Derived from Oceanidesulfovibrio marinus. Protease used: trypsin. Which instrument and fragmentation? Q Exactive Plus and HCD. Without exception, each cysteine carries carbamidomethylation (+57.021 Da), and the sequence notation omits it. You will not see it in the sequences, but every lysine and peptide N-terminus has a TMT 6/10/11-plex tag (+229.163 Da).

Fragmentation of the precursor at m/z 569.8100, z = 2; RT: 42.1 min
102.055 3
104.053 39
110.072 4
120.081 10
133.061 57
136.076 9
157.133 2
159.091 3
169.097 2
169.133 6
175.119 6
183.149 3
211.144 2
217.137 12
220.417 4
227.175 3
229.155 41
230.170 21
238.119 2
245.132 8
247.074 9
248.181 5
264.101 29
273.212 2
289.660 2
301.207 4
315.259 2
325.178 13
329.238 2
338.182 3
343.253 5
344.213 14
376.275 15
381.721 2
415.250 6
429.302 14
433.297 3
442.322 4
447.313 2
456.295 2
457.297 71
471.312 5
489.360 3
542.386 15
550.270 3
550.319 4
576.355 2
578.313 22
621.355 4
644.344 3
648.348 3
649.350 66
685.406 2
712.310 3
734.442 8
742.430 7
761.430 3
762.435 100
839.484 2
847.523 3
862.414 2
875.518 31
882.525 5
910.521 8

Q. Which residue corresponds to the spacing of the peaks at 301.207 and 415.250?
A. With a residue mass of 114.043, asparagine (N) matches the gap of 114.043.

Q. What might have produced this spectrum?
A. ANYALLMN, probability 0.99

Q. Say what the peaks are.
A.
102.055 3 unassigned
104.053 39 imm M
110.072 4 unassigned
120.081 10 unassigned
133.061 57 y1
136.076 9 imm Y
157.133 2 unassigned
159.091 3 unassigned
169.097 2 unassigned
169.133 6 unassigned
175.119 6 unassigned
183.149 3 unassigned
211.144 2 unassigned
217.137 12 LM-CO internal
220.417 4 unassigned
227.175 3 LL internal
229.155 41 unassigned
230.170 21 cleaved tag
238.119 2 unassigned
245.132 8 LM internal
247.074 9 y2-NH3
248.181 5 unassigned
264.101 29 y2
273.212 2 a1
289.660 2 unassigned
301.207 4 b1
315.259 2 unassigned
325.178 13 unassigned
329.238 2 unassigned
338.182 3 unassigned
343.253 5 unassigned
344.213 14 unassigned
376.275 15 unassigned
381.721 2 unassigned
415.250 6 b2
429.302 14 unassigned
433.297 3 unassigned
442.322 4 unassigned
447.313 2 unassigned
456.295 2 unassigned
457.297 71 unassigned
471.312 5 unassigned
489.360 3 unassigned
542.386 15 unassigned
550.270 3 unassigned
550.319 4 a3
576.355 2 unassigned
578.313 22 b3
621.355 4 a4
644.344 3 unassigned
648.348 3 unassigned
649.350 66 b4
685.406 2 unassigned
712.310 3 unassigned
734.442 8 a5
742.430 7 unassigned
761.430 3 unassigned
762.435 100 b5
839.484 2 unassigned
847.523 3 a6
862.414 2 unassigned
875.518 31 b6
882.525 5 unassigned
910.521 8 unassigned

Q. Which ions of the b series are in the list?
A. b1, b2, b3, b4, b5 and b6.

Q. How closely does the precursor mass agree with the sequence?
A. The computed m/z is 569.8100; the error is therefore -0.1 ppm.

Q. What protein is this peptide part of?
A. DUF6844 domain-containing protein (E8L03_15725, A0ABX6NI89), residues 446 to 453 (shared; other genes: 1).

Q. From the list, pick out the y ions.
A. y1 and y2.